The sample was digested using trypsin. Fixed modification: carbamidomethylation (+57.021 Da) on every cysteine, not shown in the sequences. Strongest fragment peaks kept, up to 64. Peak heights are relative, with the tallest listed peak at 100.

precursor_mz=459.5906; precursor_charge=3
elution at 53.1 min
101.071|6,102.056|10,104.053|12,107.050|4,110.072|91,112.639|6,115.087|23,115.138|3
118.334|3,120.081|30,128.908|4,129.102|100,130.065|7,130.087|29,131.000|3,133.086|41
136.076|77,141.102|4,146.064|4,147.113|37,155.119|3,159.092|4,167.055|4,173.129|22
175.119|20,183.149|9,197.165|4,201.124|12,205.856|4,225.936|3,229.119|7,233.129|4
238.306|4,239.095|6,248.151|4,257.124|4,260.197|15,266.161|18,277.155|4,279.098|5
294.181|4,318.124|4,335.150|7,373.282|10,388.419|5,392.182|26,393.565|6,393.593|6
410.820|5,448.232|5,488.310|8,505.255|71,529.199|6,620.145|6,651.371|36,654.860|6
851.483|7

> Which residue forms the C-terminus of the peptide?
K, that is, lysine.

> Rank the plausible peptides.
HKPYSLYDLLK, secure, 99%

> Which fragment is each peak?
| m/z | ion |
|---|---|
| 147.113 | y1 +K |
| 260.197 | y2 +L |
| 373.282 | y3 +L |
| 488.310 | y4 +D |
| 651.371 | y5 +Y |
| 851.483 | y7 +SL |
| 266.161 | b2 +HK |
| 129.102 | y1-18 |
| 130.087 | y1-17 |
| 248.151 | b2-18 |
| 392.182 | int LYD |
| 110.072 | imm H |
| 136.076 | imm Y |

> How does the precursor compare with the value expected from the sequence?
The theoretical value, m/z 459.5906, yields a relative error of 0.0 ppm.

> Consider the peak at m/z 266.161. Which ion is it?
You are looking at b2 at m/z 266.161, which corresponds to the first 2 residues (HK), charge 1+.